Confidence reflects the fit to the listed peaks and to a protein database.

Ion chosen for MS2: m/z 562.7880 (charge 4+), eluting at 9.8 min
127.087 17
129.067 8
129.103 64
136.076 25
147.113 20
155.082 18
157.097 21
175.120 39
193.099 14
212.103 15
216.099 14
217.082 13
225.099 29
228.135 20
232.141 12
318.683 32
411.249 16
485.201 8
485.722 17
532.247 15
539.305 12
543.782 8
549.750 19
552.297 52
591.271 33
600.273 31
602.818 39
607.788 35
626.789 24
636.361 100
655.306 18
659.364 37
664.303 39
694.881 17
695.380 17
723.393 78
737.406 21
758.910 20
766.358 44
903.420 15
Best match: SHSRQASTDAGTAGALTPQHVR - 90%
Modifications: none
Molecular formula: C91H150N34O33
Share of listed intensity explained: 40%
Bonds covered: 10 of 21
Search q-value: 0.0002
Protein: Transcriptional coactivator YAP1 (YAP1, P46937)
Position in protein: 103-124
Residues whose order the peaks leave open: S1-H2, S3-D9, A10-G11, A13-G14, A15-L16, H20-V21
Fragment annotation: 636.361 = y5, 664.303 = b14^2, 175.120 = y1, 591.271 = b12-H2O^2, 318.683 = y5^2, 600.273 = b12^2, 225.099 = b2, 626.789 = b13-H2O^2, 737.406 = y6, 549.750 = b11^2, 655.306 = b14-H2O^2, 485.722 = b9^2, 411.249 = y3, 539.305 = y4

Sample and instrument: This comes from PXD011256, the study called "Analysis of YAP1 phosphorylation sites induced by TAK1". The sample was taken from Homo sapiens. Recorded for this sample: strain: HEK293T; material: cells; genotype: Flag-YAP with HA-TAK1 kinase-dead overexpression; extract: anti-Flag immunoprecipitate (YAP). Protein cleavage by trypsin. Instrument: LTQ Orbitrap Elite; fragmentation: HCD.